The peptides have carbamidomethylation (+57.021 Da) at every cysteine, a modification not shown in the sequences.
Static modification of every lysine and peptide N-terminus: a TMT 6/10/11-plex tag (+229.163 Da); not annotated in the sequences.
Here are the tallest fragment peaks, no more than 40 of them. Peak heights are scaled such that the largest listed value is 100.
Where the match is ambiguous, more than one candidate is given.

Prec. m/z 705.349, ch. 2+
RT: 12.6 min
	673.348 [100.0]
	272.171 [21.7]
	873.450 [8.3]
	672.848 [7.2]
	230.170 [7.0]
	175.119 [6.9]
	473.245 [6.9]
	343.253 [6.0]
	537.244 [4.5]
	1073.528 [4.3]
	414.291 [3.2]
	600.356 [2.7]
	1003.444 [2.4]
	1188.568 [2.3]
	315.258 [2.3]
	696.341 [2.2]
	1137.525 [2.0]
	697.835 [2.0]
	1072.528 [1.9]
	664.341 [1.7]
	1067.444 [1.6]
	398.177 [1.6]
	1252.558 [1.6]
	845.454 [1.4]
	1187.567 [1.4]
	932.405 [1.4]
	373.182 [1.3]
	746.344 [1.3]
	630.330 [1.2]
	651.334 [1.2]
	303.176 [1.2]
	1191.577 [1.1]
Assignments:
175.119  y1+ +R
303.176  y2+ +Q
537.244  y4+ +M[Oxidation]S
1067.444  y10+
343.253  b1+ +L
414.291  b2+ +A
600.356  b4+ +GE
873.450  b7+ +GTD
373.182  y3-NH3+
473.245  y4-CH4SO+
746.344  y7-CH4SO+
932.405  y9-CH4SO+
1003.444  y10-CH4SO+
315.258  a1+
845.454  a7+
673.348  prec-CH4SO++
696.341  prec-H2O++
230.170  tag ion
Proposed sequence: LAGEGTDM[Oxidation]SQR [0.99]
Modified residues: oxidation on M8
Elemental formula: C53[13C]4H97N16[15N]O22S
Share of listed intensity explained: 76%
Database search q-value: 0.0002
Protein match: Tetratricopeptide repeat protein (DQK91_13030, A0A6P1ZIW5)
Protein positions: 232-242
Protein's organism: Oceanidesulfovibrio marinus

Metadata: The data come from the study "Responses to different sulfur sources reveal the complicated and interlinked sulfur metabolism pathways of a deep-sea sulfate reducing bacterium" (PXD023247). Organism: Oceanidesulfovibrio marinus. Recorded for this sample: run type: fraction series; strain: CS1; material: cells. Digestion was done with trypsin. The mass spectrometer used was Q Exactive Plus, with HCD as the fragmentation method.